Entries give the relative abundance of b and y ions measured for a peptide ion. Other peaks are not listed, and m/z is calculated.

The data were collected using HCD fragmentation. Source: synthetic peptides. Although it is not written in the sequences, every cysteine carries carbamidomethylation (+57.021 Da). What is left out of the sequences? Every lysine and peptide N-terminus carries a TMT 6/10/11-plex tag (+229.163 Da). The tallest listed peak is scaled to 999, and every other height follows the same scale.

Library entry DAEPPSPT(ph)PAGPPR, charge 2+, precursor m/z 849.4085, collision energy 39
175.12  200 (y1) / 272.17  20 (y2) / 345.20  430 (b1)
369.22  130 (y3) / 416.23  340 (b2) / 426.25  150 (y4)
545.28  999 (b3) / 594.34  729 (y6) / 642.33  150 (b4)
826.41  160 (b6) / 923.47  20 (b7)

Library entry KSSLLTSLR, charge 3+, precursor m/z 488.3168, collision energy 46
175.12  999 (y1) / 288.20  100 (y2) / 294.22  70 (b1^2+)
337.73  100 (b2^2+) / 375.24  90 (y3) / 381.25  769 (b3^2+)
437.79  789 (b4^2+) / 476.28  140 (y4) / 494.33  370 (b5^2+)
544.86  100 (b6^2+) / 587.43  40 (b1) / 589.37  170 (y5)
702.45  80 (y6) / 761.49  60 (b3) / 789.48  70 (y7)
874.58  60 (b4) / 876.51  160 (y8)

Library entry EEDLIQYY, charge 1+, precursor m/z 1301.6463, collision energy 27
182.08  10 (y1) / 359.21  110 (b1) / 488.26  130 (b2)
603.28  809 (b3) / 716.37  759 (b4) / 829.45  999 (b5)
957.51  699 (b6) / 1120.57  220 (b7)

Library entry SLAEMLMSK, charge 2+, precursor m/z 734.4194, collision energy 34
317.20  849 (b1) / 376.28  609 (y1) / 430.29  809 (b2)
463.31  899 (y2) / 501.32  689 (b3) / 594.35  819 (y3)
630.37  999 (b4) / 707.43  619 (y4) / 761.41  759 (b5)
838.47  490 (y5) / 874.49  549 (b6) / 967.52  310 (y6)
1005.53  250 (b7) / 1038.55  370 (y7) / 1092.56  110 (b8)
1151.64  180 (y8)

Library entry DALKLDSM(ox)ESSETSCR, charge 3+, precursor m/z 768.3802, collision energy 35
175.12  180 (y1) / 335.15  40 (y2) / 345.20  300 (b1)
416.23  130 (b2) / 422.18  50 (y3) / 443.79  170 (b4^2+)
500.33  120 (b5^2+) / 523.23  160 (y4) / 529.32  120 (b3)
557.85  999 (b6^2+) / 601.36  100 (b7^2+) / 652.27  30 (y5)
674.88  20 (b8^2+) / 826.34  120 (y7) / 890.96  20 (b12^2+)
955.38  60 (y8) / 1065.01  20 (b15^2+) / 1189.45  30 (y10)

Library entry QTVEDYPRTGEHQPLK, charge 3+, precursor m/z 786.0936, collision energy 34
358.23  110 (b1) / 376.28  90 (y1) / 459.28  40 (b2)
489.36  20 (y2) / 558.34  30 (b3) / 569.82  20 (y8^2+)
586.41  230 (y3) / 609.82  40 (b8^2+) / 687.39  40 (b4)
696.40  60 (y10^2+) / 714.47  30 (y4) / 753.38  110 (b11^2+)
777.93  999 (y11^2+) / 802.41  500 (b5) / 821.90  80 (b12^2+)
835.45  80 (y12^2+) / 851.53  60 (y5) / 885.93  130 (b13^2+)
899.97  30 (y13^2+) / 949.50  50 (y14^2+) / 965.48  40 (b6)
991.00  70 (b15^2+) / 1000.03  150 (y15^2+) / 1138.64  30 (y8)

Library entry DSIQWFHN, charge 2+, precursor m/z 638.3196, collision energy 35
133.06  20 (y1) / 270.12  559 (y2) / 345.20  90 (b1)
417.19  90 (y3) / 432.23  110 (b2) / 545.31  280 (b3)
572.29  40 (b7^2+) / 603.27  30 (y4) / 673.37  999 (b4)
859.45  579 (b5) / 1006.52  360 (b6)

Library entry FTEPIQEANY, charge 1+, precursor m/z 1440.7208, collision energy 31
377.24  200 (b1) / 478.29  210 (b2) / 607.33  999 (b3)
624.26  10 (y5) / 704.38  330 (b4) / 817.47  440 (b5)
834.40  80 (y7) / 945.52  430 (b6) / 1074.57  519 (b7)
1145.60  240 (b8) / 1259.65  190 (b9)

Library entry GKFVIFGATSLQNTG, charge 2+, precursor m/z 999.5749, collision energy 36
177.09  93 (y2) / 287.19  70 (b1) / 291.13  81 (y3)
604.38  801 (b7^2+) / 639.90  999 (b8^2+) / 644.45  221 (b2)
690.43  790 (b9^2+) / 733.94  813 (b10^2+) / 790.48  209 (b11^2+)
791.52  372 (b3) / 854.51  221 (b12^2+) / 890.59  697 (b4)
1003.67  581 (b5) / 1150.74  325 (b6) / 1207.76  267 (b7)
1278.80  256 (b8) / 1379.85  93 (b9) / 1466.88  128 (b10)

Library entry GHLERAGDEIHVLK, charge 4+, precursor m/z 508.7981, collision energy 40
212.63  10 (b2^2+) / 287.19  20 (b1) / 333.69  10 (b4^2+)
355.86  20 (b8^3+) / 363.25  40 (y4^2+) / 376.28  320 (y1)
398.87  10 (b9^3+) / 411.74  30 (b5^2+) / 424.25  70 (b2)
489.36  609 (y2) / 533.29  699 (b8^2+) / 537.33  20 (b3)
588.43  290 (y3) / 597.81  999 (b9^2+) / 654.35  260 (b10^2+)
666.38  40 (b4) / 722.88  40 (b11^2+) / 725.49  30 (y4)
1065.56  40 (b8) / 1194.61  60 (b9) / 1307.69  10 (b10)

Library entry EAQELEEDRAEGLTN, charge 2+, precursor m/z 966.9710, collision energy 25
234.11  100 (y2) / 359.21  300 (b1) / 430.25  170 (b2)
558.31  130 (b3) / 604.29  20 (y6) / 665.33  140 (b9^2+)
687.35  290 (b4) / 700.85  90 (b10^2+) / 760.39  480 (y7)
765.37  999 (b11^2+) / 793.88  110 (b12^2+) / 800.44  150 (b5)
850.42  470 (b13^2+) / 875.42  240 (y8) / 900.94  939 (b14^2+)
929.48  210 (b6) / 1004.46  160 (y9) / 1058.52  260 (b7)
1133.51  110 (y10) / 1173.55  470 (b8) / 1246.59  180 (y11)
1375.63  90 (y12) / 1503.69  90 (y13) / 1529.73  30 (b11)
1574.73  210 (y14)

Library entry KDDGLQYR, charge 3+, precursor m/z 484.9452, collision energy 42
175.12  669 (y1) / 294.22  60 (b1^2+) / 338.18  130 (y2)
351.73  380 (b2^2+) / 409.24  999 (b3^2+) / 437.76  659 (b4^2+)
466.24  90 (y3) / 494.30  470 (b5^2+) / 558.33  290 (b6^2+)
579.32  40 (y4) / 636.35  879 (y5) / 751.37  300 (y6)
817.48  20 (b3) / 866.40  110 (y7) / 987.59  30 (b5)

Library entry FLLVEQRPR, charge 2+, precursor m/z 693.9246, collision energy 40
175.12  959 (y1) / 272.17  519 (y2) / 377.24  999 (b1)
428.27  100 (y3) / 490.32  739 (b2) / 556.33  240 (y4)
558.34  280 (b7^2+) / 603.41  729 (b3) / 702.48  440 (b4)
784.44  110 (y6) / 831.52  370 (b5) / 897.53  150 (y7)
959.58  180 (b6) / 1010.61  120 (y8) / 1115.68  90 (b7)